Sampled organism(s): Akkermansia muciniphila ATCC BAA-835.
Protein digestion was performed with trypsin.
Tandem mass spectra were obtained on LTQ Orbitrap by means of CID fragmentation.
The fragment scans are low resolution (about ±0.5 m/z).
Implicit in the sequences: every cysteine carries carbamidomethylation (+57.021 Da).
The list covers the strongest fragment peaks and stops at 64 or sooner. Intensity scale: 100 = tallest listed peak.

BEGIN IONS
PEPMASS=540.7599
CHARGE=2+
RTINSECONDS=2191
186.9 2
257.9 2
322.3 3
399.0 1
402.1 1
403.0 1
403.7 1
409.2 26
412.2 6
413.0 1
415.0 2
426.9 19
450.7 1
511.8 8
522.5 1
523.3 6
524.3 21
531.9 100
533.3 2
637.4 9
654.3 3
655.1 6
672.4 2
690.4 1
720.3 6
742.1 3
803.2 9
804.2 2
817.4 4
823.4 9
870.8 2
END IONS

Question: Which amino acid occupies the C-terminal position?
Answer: The residue is arginine (R).

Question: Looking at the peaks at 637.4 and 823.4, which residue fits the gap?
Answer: The distance between the peaks is 186.0, which fits the residue mass of tryptophan (W), 186.1.

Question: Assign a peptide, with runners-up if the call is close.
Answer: QEWLDSFR
Conf.: 99%

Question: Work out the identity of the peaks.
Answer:
322.3  y(2)
409.2  y(3)
412.2  y(6)^2
524.3  y(4)
531.9  p-H2O^2
637.4  y(5)
654.3  b(5)-H2O
672.4  b(5)
823.4  y(6)

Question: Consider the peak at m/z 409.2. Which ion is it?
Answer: You are looking at y(3) at m/z 409.2, which corresponds to the last 3 residues (SFR), charge 1+.